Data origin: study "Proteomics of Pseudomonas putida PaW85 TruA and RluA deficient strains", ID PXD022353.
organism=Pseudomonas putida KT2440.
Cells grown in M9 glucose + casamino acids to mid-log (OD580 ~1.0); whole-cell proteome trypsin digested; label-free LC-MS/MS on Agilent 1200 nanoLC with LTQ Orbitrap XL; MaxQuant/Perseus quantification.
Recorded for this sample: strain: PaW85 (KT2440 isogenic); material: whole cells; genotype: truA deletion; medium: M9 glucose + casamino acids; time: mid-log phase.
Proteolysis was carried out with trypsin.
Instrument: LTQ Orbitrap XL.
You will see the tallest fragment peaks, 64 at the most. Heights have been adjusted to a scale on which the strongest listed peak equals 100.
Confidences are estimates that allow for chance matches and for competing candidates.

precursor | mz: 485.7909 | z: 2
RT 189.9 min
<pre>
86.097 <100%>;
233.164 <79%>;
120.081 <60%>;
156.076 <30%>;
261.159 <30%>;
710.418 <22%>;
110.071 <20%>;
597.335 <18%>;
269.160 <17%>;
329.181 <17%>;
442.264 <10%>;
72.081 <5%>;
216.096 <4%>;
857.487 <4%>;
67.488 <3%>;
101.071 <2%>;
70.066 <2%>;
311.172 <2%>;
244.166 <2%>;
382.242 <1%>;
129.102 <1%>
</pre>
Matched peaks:
  86.097 imm L/I
  233.164 a2
  120.081 imm F
  156.076 y1
  261.159 b2
  710.418 y6
  110.071 imm H
  597.335 y5
  269.160 y2
  329.181 internal LSQ
  442.264 internal LSQI
  216.096 internal SQ
  857.487 y7
  101.071 imm Q
  311.172 internal LSQ-H2O
  382.242 y3
Hits:
- LFLSQILH (high, 99%)
Molecular formula: C47H75N11O11; Theoretical neutral mass: 969.5648 Da; Precursor error: +2.6 ppm; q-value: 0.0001; Organism: Pseudomonas putida; Measured neutral mass: 969.567 Da; Residues whose order the peaks leave open: S4-Q5